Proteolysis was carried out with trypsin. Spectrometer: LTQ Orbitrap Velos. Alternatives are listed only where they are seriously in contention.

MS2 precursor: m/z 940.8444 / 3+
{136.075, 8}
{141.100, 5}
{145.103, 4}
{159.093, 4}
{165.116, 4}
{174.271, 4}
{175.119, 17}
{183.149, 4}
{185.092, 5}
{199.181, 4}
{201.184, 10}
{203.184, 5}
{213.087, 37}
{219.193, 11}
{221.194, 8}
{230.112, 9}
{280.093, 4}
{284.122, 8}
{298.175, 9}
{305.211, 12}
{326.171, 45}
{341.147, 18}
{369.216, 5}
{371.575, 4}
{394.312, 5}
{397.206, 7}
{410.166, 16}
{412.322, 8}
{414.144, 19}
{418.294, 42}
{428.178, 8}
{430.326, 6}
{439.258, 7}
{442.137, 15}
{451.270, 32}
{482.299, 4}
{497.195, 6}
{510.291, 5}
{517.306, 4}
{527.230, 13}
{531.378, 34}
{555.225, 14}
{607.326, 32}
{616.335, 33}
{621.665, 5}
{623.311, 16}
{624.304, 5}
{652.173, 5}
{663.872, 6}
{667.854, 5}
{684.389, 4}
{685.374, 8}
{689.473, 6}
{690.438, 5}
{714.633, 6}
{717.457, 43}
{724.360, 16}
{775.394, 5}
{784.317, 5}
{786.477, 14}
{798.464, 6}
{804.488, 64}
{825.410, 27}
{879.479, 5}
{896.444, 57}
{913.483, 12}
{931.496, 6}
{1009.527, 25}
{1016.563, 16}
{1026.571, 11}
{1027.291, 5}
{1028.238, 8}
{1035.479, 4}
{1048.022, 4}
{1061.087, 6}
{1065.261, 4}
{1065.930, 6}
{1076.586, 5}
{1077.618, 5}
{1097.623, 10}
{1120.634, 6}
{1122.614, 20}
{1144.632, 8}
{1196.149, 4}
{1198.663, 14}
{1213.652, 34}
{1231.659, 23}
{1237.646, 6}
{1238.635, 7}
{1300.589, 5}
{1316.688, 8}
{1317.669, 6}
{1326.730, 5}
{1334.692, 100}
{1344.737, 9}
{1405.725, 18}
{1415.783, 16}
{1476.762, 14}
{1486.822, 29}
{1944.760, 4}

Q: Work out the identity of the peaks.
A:
* 136.08 = immonium Y
* 159.09 = immonium W
* 175.12 = y1+
* 185.09 = internal-SP
* 213.09 = internal-PD
* 284.12 = internal-APD
* 305.21 = tag ion
* 326.17 = internal-PDL
* 341.15 = internal-PDQ
* 397.21 = internal-APDL
* 418.29 = b1+
* 428.18 = internal-SPDQ
* 451.27 = y3+
* 510.29 = internal-PDLLA
* 531.38 = b2+
* 623.31 = y5+
* 667.85 = y12++
* 689.47 = a3+
* 717.46 = b3+
* 724.36 = y6+
* 786.48 = b4-H2O+
* 804.49 = b4+
* 825.41 = y7+
* 896.44 = y8+
* 1009.53 = y9+
* 1016.56 = b6+
* 1122.61 = y10+
* 1144.63 = b7+
* 1213.65 = b8-H2O+
* 1231.66 = b8+
* 1237.65 = y11+
* 1316.69 = y12-H2O+
* 1317.67 = y12-NH3+
* 1326.73 = b9-H2O+
* 1334.69 = y12+
* 1344.74 = b9+
* 1405.73 = y13+
* 1415.78 = b10+
* 1476.76 = y14+
* 1486.82 = b11+

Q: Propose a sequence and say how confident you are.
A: [iTRAQ8plex]-ILWSPDQSLAAPDLLATTGDYLR
Estimated probability: 99%
Next best: none in contention

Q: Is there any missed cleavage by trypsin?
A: Count: 0.

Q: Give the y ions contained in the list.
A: y1, y3, y5, y6, y7, y8, y9, y10, y11, y12, y13 and y14.

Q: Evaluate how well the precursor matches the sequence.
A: Referenced to the computed m/z of 940.8410, the error is +3.6 ppm.